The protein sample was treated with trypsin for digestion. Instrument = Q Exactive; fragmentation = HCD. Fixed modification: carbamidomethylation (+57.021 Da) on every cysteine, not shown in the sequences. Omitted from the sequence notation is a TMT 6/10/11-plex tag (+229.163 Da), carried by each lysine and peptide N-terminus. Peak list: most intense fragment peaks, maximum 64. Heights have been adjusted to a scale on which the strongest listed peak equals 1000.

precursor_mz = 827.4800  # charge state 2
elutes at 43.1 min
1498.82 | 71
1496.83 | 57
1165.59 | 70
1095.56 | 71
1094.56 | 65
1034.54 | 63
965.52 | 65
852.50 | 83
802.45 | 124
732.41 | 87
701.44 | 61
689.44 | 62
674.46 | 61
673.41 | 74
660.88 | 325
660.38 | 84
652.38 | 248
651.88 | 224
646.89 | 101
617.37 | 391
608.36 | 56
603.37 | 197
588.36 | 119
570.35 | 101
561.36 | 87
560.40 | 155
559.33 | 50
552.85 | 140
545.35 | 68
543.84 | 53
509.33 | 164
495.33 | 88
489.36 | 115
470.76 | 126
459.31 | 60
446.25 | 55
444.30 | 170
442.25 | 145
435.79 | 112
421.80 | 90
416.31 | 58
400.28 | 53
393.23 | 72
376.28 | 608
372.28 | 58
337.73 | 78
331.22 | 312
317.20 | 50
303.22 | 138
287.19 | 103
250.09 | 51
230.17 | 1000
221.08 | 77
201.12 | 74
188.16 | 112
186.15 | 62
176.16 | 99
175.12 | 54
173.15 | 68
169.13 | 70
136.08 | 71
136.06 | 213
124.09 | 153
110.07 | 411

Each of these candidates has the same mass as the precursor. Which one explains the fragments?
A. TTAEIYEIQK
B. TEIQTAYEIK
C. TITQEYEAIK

C, which is TITQEYEAIK. In terms of matched b and y ions, the counts are 2 for A, 6 for B and 13 for C.

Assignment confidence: 99%
Interpreted peaks: imm Y = 136.08; whole tag = 230.17; a1 = 303.22; b1 = 331.22; y1 = 376.28; a2 = 416.31; b2 = 444.30; y2 = 489.36; b3 = 545.35; y3 = 560.40; b4 = 673.41; y4 = 689.44; b5 = 802.45; y5 = 852.50; b6 = 965.52; b7 = 1094.56; b7 iso1 = 1095.56; b8 = 1165.59